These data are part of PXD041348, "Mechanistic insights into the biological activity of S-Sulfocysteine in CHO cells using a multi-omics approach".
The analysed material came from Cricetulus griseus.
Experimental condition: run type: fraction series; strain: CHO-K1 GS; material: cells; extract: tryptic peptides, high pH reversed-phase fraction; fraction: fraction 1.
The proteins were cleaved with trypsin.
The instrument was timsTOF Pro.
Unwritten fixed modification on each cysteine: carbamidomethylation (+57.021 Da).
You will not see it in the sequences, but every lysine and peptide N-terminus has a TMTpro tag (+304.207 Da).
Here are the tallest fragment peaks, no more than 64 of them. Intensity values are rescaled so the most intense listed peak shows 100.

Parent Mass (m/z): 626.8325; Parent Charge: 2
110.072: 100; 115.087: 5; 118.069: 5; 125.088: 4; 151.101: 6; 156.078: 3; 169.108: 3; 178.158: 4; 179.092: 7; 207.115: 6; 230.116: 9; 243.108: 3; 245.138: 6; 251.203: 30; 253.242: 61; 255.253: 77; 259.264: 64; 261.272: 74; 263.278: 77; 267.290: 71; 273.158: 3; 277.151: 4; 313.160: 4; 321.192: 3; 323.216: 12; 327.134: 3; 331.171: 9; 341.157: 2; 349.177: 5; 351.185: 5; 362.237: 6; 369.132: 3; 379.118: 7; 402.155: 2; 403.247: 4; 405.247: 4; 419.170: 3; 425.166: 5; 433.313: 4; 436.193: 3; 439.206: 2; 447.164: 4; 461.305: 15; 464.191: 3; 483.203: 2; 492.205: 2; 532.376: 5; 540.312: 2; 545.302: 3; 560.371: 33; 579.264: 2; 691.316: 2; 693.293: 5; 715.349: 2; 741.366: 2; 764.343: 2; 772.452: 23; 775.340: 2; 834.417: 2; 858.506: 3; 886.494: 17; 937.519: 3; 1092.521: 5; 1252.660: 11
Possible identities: {"GVVPDNHPN": "98%"}
Chemical formula: C48[13C]7H86N14[15N]2O17
Calculated mass: 1251.6532 Da
Bond coverage: 6 of 8
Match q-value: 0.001
Organism: Cricetulus griseus
Peptide ends: one end was not made by the enzyme
Identified fragments:
110.072: 100 imm. H; 115.087: 5 none; 118.069: 5 none; 125.088: 4 none; 151.101: 6 none; 156.078: 3 none; 169.108: 3 none; 178.158: 4 none; 179.092: 7 none; 207.115: 6 none; 230.116: 9 y2; 243.108: 3 none; 245.138: 6 none; 251.203: 30 none; 253.242: 61 none; 255.253: 77 none; 259.264: 64 none; 261.272: 74 none; 263.278: 77 none; 267.290: 71 none; 273.158: 3 none; 277.151: 4 none; 313.160: 4 none; 321.192: 3 none; 323.216: 12 none; 327.134: 3 none; 331.171: 9 none; 341.157: 2 none; 349.177: 5 none; 351.185: 5 none; 362.237: 6 b1; 369.132: 3 none; 379.118: 7 none; 402.155: 2 none; 403.247: 4 none; 405.247: 4 none; 419.170: 3 none; 425.166: 5 none; 433.313: 4 a2; 436.193: 3 none; 439.206: 2 none; 447.164: 4 none; 461.305: 15 b2; 464.191: 3 y4-NH3; 483.203: 2 none; 492.205: 2 none; 532.376: 5 a3; 540.312: 2 none; 545.302: 3 none; 560.371: 33 b3; 579.264: 2 none; 691.316: 2 none; 693.293: 5 y6; 715.349: 2 none; 741.366: 2 none; 764.343: 2 none; 772.452: 23 b5; 775.340: 2 y7-NH3; 834.417: 2 none; 858.506: 3 a6; 886.494: 17 b6; 937.519: 3 none; 1092.521: 5 none; 1252.660: 11 p